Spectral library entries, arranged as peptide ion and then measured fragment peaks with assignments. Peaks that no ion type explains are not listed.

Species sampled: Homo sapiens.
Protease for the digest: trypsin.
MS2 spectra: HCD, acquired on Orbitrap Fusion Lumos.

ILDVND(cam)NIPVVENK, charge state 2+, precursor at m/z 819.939
* (147.113,213) y1
* (199.180,323) a2
* (200.139,86) int(NI-28)
* (227.175,136) b2
* (228.135,99) int(NI)
* (229.118,72) int(LD)
* (261.156,245) y2
* (287.098,90) int(ND(cam))
* (296.196,80) int(PVV)
* (342.203,411) b3
* (372.189,151) y3-18
* (390.198,165) y3
* (425.242,83) int(PVVE)
* (489.269,277) y4
* (514.225,79) int(ND(cam)NI)
* (668.366,97) y6-17
* (685.389,1000) y6
* (798.467,87) y7
* (824.376,98) b7-17
* (841.413,73) b7
* (912.504,71) y8
* (937.460,82) b8-17
* (954.496,74) b8
* (1084.564,139) y9
* (1198.610,300) y10
* (1297.672,122) y11
* (1412.700,196) y12
Confidence in the match: fairly confident

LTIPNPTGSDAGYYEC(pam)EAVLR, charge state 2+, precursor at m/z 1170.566
* (175.119,157) y1
* (184.109,78) int(PN-28)
* (197.128,102) b2-18
* (199.108,43) int(PT)
* (212.103,549) int(PN)
* (215.140,101) b2
* (288.203,121) y2
* (309.156,48) int(PNP)
* (310.213,137) b3-18
* (410.207,57) int(PNPT)
* (458.193,104) int(PTGSD)
* (458.309,89) y4
* (587.351,62) y5
* (761.401,194) y6
* (890.449,125) y7
* (892.905,74) y16-17(2+)
* (901.417,1000) y16(2+)
* (958.437,70) y17(2+)
* (997.952,82) y18-18(2+)
* (1006.964,585) y18(2+)
* (1053.510,359) y8
* (1063.507,131) y19(2+)
* (1216.577,200) y9
* (1273.600,498) y10
* (1344.636,433) y11
* (1459.672,219) y12
* (1546.699,164) y13
* (1603.721,469) y14
* (1704.770,196) y15
* (1783.806,68) y16-18
* (1801.820,709) y16
* (1915.866,145) y17
Confidence in the match: fairly confident